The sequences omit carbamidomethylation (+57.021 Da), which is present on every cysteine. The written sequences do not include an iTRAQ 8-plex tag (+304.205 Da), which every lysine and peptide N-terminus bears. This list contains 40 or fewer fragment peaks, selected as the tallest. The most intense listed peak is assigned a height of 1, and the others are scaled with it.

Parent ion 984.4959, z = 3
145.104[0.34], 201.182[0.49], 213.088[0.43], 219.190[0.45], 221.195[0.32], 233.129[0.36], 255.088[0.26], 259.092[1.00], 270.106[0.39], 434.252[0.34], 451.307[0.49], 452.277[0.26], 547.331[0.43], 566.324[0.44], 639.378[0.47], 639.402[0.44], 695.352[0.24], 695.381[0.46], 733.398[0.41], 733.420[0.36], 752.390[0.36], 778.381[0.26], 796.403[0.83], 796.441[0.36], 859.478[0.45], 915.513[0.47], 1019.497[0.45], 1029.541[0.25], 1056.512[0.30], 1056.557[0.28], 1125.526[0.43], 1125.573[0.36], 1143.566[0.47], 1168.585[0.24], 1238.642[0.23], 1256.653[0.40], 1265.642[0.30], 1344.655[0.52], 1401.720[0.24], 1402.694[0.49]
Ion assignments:
y1 +K 451.307
y3 +ST 639.402
y5 +GY 859.478
y6 +C 1019.497
y9 +PDI 1344.655
y10 +G 1401.720
b1 +F 452.277
b3 +GG 566.324
b4 +E 695.352
b5 +T 796.403
b7 +PY 1056.512
b8 +S 1143.566
b9 +I 1256.653
b8-H2O 1125.573
b9-H2O 1238.642
internal-GPD 270.106
Top candidate: FGGETPYSIM[Oxidation]FGPDICGYSTK, probability 0.99
PTMs: oxidation on M10
Formula: C119[13C]14H199N29[15N]2O40S2
Calculated mass: 2950.4342 Da
Precursor mass error: +10.7 ppm
Matched intensity: 40%
Backbone bonds with an ion: 13 of 20
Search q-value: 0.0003
Neutral mass: 2950.466 Da
Order not fixed by the main ion series: P6-Y7, M10-F11, P13-I15, G17-Y18, S19-T20

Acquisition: Sample: Arachis hypogaea. Proteins were subjected to digestion with trypsin. Measurements were performed with TripleTOF 5600 as the instrument.